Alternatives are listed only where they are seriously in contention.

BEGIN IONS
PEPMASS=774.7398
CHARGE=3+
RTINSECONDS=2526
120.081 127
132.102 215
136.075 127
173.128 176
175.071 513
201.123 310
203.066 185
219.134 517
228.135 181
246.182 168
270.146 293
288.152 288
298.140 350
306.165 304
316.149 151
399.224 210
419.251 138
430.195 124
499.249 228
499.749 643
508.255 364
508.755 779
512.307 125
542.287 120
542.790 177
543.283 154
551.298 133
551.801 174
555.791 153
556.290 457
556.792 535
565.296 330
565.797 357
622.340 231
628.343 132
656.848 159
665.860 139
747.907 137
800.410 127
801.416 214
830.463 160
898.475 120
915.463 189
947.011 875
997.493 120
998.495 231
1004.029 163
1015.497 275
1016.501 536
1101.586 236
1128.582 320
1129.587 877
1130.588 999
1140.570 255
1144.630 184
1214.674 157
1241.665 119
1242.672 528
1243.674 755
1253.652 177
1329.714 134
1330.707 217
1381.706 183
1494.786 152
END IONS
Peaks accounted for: 246.182 y2 | 1140.570 y9 | 1253.652 y10 | 1381.706 y11 | 1494.786 y12 | 747.907 y12^2 | 898.475 y15^2 | 947.011 y16^2 | 1004.029 y17^2 | 203.066 b2 | 316.149 b3 | 430.195 b4 | 298.140 b3-H2O | 175.071 a2 | 288.152 a3 | 399.224 int PTTV | 512.307 int PTTVI | 551.298 int FFQK | 120.081 immonium F
Best hit: DSLNPTTVIQINDFFQKDVK
ID confidence: good, 90%
Mods: none; Matched intensity: 24%; Bonds covered: 9 of 19; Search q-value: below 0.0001; Protein: Zinc-dependent metalloprotease (Celly_0681, F0RBB3); Residues: 166-185; Species: Cellulophaga lytica; Order not shown by the fragments: D1-S2, T6-V8, N12-D18, V19-K20

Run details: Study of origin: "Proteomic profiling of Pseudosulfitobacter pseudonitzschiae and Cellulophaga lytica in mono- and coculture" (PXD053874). The study covers Cellulophaga lytica and Pseudosulfitobacter pseudonitzschiae. Sample conditions: material: cells from agar colonies; medium: RMAR agar (1.2% agar). Digestion of the proteins employed trypsin. Acquisition: HCD on Orbitrap Exploris 480.